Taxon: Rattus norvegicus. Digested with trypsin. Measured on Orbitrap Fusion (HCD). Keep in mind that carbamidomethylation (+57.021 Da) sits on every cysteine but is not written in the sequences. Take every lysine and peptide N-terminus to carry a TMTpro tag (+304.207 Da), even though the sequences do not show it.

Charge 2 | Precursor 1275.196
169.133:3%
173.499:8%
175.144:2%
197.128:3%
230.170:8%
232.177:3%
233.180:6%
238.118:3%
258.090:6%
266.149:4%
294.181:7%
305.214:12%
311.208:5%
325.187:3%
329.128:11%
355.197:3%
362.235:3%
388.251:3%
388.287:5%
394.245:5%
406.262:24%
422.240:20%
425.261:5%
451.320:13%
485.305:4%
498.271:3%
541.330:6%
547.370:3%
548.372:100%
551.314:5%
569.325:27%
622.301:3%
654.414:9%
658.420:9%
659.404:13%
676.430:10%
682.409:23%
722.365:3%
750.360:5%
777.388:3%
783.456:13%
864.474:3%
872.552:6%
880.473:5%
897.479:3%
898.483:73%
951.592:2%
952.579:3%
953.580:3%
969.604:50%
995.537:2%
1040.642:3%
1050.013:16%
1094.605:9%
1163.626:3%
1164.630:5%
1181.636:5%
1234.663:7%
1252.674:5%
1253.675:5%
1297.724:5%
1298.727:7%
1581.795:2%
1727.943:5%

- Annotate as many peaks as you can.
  {"PV-CO internal": 169.133, "PV internal": 197.128, "PC internal": 258.090, "APP internal": 266.149, "PPV internal": 294.181, "intact tag": 305.214, "PVQ internal": 325.187, "APC internal": 329.128, "PVSA internal": 355.197, "b1": 406.262, "PPVQ internal": 422.240, "y1": 451.320, "a2": 541.330, "y2": 548.372, "b2-H2O": 551.314, "b2": 569.325, "PCAPPV internal": 622.301, "a3": 654.414, "y3-H2O": 658.420, "y3-NH3": 659.404, "y3": 676.430, "b3": 682.409, "b4": 783.456, "y5": 872.552, "b5-H2O": 880.473, "b5": 898.483, "y6-NH3": 952.579, "y6-NH3 13C": 953.580, "y6": 969.604, "b6": 995.537, "y7": 1040.642, "b7": 1094.605, "b8-H2O": 1163.626, "b8": 1181.636, "b9-H2O": 1234.663, "b9": 1252.674, "b9 13C": 1253.675, "y9": 1297.724, "y9 13C": 1298.727}

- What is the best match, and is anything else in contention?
  1. TYITDPVSAPCAPPVQPK - 99%

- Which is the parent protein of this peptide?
  Lipoma-preferred partner homolog (Lpp, Q5XI07), residues 351 to 368.